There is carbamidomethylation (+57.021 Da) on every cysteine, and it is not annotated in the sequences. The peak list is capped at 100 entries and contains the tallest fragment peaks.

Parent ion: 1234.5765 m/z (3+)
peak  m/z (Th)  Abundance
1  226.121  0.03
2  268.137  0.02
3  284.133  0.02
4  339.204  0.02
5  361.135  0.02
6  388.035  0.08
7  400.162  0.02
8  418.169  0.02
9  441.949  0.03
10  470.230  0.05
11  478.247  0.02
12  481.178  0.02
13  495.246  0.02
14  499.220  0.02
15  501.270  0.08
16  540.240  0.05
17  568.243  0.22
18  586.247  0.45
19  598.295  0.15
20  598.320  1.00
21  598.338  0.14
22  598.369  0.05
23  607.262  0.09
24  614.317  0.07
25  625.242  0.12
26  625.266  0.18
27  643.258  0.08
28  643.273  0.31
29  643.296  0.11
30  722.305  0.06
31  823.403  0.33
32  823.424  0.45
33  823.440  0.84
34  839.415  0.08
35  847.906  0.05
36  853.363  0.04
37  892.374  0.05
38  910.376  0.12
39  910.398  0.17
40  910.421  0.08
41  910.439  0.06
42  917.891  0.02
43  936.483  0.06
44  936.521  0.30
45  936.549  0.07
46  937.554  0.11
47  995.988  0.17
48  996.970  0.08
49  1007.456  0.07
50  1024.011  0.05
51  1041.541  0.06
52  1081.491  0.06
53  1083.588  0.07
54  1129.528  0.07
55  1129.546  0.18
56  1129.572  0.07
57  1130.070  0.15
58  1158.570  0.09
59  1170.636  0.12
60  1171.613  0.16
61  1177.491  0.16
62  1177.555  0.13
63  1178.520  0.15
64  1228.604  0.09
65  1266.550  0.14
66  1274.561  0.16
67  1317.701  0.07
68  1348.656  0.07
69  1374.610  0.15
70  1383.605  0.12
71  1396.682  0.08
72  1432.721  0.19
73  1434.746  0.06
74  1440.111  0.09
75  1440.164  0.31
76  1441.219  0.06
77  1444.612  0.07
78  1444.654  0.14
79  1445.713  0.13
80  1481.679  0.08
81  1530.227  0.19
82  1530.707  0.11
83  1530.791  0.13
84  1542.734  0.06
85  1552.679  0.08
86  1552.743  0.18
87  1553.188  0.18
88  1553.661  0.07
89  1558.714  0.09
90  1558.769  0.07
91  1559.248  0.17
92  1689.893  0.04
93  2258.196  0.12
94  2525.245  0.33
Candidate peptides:
1. TGDSGPAGPP(ox)GPP(ox)GPP(ox)GPP(ox)GPPSGGYDFSFLPQPPQEK	70%
Precursor neutral mass: 3700.708 Da
Interpreted peaks:
- 226.12: int. PQ
- 339.20: int. LPQ
- 361.14: b4
- 501.27: y4
- 568.24: b7-H2O
- 586.25: b7
- 598.32: y5
- 625.27: b8-H2O
- 643.27: b8
- 722.31: b9-H2O
- 823.42: y7
- 853.36: b10
- 892.37: b11-H2O
- 910.40: b11
- 936.52: y8
- 995.99: y18(2+)
- 1007.46: b12
- 1083.59: y9
- 1129.55: y21(2+)
- 1170.64: y10
- 1177.49: b14
- 1274.56: b15
- 1317.70: y11
- 1396.68: y27(2+)
- 1432.72: y12
- 1444.65: b17
- 1481.68: y29(2+)
- 1530.23: y30(2+)
- 1558.71: y31(2+)
- 2525.25: y24

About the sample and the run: Organism of origin: Mus musculus. Peptides were produced with trypsin as the protease. The instrument was TripleTOF 5600.